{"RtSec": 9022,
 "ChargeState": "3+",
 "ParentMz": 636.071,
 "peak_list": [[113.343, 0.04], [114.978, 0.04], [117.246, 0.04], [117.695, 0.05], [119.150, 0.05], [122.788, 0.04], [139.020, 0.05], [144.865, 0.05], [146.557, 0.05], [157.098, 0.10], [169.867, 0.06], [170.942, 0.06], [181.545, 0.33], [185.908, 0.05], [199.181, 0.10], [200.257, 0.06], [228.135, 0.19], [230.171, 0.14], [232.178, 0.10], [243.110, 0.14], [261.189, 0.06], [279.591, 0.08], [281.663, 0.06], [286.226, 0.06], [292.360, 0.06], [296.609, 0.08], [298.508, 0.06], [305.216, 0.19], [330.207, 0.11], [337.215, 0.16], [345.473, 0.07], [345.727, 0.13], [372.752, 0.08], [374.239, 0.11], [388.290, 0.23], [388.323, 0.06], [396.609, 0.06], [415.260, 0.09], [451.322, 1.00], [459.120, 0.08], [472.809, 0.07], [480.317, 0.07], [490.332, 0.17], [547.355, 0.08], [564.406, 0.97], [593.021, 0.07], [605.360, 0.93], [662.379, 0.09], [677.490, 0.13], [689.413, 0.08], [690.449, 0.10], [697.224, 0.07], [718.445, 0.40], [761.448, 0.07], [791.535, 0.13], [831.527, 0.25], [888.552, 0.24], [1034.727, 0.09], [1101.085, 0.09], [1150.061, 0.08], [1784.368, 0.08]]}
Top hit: GK(+304.21)DLIGVQNLLK(+304.21), 0.99
Modified residues: a TMTpro tag on K2 and a TMTpro tag on K12
Elemental formula: C74[13C]14H154N18[15N]4O23
Observed mass: 1905.191 Da
Fragment matches:
- 157.098: int. GV
- 228.135: int. VQ
- 243.110: int. QN
- 305.216: cleaved tag
- 451.322: y1
- 490.332: b2
- 564.406: y2
- 605.360: b3
- 677.490: y3
- 690.449: a4
- 718.445: b4
- 791.535: y4
- 831.527: b5
- 888.552: b6

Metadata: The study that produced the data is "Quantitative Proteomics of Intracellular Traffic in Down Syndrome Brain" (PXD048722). The sample was prepared from Mus musculus. Conditions of this sample: strain: Ts65Dn x B6C3F1 offspring; material: cerebral cortex synaptic fraction; extract: Triton-insoluble synaptic fraction. The proteins were cleaved with trypsin. Instrument of acquisition: Orbitrap Fusion.